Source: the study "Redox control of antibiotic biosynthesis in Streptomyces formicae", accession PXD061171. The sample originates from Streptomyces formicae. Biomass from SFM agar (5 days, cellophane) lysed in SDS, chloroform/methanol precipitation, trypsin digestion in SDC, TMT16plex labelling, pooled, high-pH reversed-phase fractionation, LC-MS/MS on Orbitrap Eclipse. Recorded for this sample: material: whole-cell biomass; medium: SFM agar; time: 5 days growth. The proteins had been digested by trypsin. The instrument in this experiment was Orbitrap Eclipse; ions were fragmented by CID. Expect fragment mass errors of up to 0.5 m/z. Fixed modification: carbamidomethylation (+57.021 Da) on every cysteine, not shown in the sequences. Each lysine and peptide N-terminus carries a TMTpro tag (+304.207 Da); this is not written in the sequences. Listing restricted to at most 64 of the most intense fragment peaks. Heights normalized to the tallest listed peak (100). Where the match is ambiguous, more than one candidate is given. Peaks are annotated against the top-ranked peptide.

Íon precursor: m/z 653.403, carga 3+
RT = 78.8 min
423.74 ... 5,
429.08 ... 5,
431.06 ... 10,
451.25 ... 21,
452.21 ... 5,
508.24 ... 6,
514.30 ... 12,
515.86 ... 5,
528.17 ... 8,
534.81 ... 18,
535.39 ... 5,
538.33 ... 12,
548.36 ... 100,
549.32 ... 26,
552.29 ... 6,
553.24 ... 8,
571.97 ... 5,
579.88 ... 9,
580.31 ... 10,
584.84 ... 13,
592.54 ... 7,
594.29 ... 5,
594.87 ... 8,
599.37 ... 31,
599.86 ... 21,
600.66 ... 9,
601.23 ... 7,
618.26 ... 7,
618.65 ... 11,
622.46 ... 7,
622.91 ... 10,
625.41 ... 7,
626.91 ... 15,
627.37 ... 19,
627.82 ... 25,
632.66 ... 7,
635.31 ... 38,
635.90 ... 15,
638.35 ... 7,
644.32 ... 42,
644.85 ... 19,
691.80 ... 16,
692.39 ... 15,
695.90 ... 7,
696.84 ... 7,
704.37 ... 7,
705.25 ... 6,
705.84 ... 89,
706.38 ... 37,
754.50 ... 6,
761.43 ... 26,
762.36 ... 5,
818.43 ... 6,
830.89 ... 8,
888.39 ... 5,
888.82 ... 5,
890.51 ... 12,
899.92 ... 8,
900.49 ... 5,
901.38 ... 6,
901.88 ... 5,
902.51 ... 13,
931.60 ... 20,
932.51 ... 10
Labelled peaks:
y1 +K	451.25
y2 +P	548.36
y4 +GV	704.37
y5 +G	761.43
y6 +E	890.51
y7++ +H	514.30
y9++ +LI	627.37
b5	818.43
b6 +I	931.60
b7++ +H	534.81
b8++ +E	599.37
b11++ +GGV	705.84
b12++ +P	754.50
y1 M+1	452.21
y2 M+1	549.32
y5 M+1	762.36
b6 M+1	932.51
Sequence: SIVTLIHEGGVPK
Certainty: 99%
Competing matches: nothing close
PTMs: only the fixed ones | Molecular formula: C77[13C]14H154N18[15N]4O24 | Calculated mass: 1957.1857 Da | Intensity explained: 44% | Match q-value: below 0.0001 | Residues the ladder does not order: S1-T4, G10-V11